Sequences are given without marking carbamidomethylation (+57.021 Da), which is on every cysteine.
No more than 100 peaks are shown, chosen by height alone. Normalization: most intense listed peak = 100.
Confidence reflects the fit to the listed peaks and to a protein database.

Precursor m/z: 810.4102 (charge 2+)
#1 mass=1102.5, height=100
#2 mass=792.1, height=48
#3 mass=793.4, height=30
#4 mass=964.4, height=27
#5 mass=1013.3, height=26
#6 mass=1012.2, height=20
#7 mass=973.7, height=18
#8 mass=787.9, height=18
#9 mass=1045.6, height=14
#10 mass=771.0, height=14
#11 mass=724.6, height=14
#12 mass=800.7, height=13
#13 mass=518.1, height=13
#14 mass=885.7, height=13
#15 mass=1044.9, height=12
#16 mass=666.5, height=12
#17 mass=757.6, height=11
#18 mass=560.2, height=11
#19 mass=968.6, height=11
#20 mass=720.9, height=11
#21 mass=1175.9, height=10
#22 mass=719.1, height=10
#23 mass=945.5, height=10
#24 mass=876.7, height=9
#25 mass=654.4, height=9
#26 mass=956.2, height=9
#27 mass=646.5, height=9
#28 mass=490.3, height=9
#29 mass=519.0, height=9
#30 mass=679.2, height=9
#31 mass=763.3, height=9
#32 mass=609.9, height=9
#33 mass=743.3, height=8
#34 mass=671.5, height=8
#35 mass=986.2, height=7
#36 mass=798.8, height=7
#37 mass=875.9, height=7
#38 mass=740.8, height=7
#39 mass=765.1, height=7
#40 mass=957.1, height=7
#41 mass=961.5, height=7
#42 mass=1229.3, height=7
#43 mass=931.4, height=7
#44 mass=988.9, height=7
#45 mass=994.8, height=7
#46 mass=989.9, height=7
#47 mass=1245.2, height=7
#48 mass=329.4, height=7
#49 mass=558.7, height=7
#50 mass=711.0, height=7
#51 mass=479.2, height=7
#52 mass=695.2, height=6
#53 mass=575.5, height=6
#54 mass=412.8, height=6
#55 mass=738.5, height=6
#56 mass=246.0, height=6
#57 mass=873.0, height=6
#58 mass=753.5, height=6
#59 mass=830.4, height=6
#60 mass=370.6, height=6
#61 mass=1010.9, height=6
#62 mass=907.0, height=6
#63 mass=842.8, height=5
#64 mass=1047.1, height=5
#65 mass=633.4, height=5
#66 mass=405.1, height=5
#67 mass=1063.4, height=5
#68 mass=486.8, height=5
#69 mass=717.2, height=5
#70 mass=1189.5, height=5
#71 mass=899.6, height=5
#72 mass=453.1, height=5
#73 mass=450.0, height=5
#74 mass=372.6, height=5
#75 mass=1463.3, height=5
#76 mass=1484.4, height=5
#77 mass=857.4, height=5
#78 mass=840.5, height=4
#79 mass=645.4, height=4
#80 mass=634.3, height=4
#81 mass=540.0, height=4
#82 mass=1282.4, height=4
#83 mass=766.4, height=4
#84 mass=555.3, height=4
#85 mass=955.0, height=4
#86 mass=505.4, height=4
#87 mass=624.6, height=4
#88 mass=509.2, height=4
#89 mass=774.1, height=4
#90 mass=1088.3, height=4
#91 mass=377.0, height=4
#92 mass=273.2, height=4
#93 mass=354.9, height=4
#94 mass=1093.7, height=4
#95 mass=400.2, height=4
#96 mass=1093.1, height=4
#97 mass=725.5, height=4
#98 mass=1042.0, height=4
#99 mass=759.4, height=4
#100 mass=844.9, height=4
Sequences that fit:
1. GESNGMLTAIAGETLR - very strong, 99%
Modified residues: none
Molecular formula: C66H114N20O25S
Calculated monoisotopic mass: 1618.7985 Da
Matched intensity: 18%
Bonds covered: 6 of 15
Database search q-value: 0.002
Species: Akkermansia muciniphila
Observed mass: 1618.806 Da
Identified fragments:
| m/z | ion |
|---|---|
| 575.5 | y_5 |
| 646.5 | y_6 |
| 671.5 | b_7-H2O |
| 759.4 | y_7 |
| 1044.9 | y_10 |
| 1045.6 | b_11 |
| 1102.5 | b_12 |
| 1175.9 | y_11 |

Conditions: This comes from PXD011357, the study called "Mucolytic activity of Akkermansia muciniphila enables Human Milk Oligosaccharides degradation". The biological material was derived from Akkermansia muciniphila ATCC BAA-835. Conditions of this sample: strain: Muc T (ATCC BAA-835); material: cells; genotype: wild type; medium: basal medium with 0.5% purified mucin; time: 15 h. Protein cleavage by trypsin. Fragmentation by CID; spectra measured on LTQ Orbitrap. MS2 resolution: low (0.5 m/z tolerance).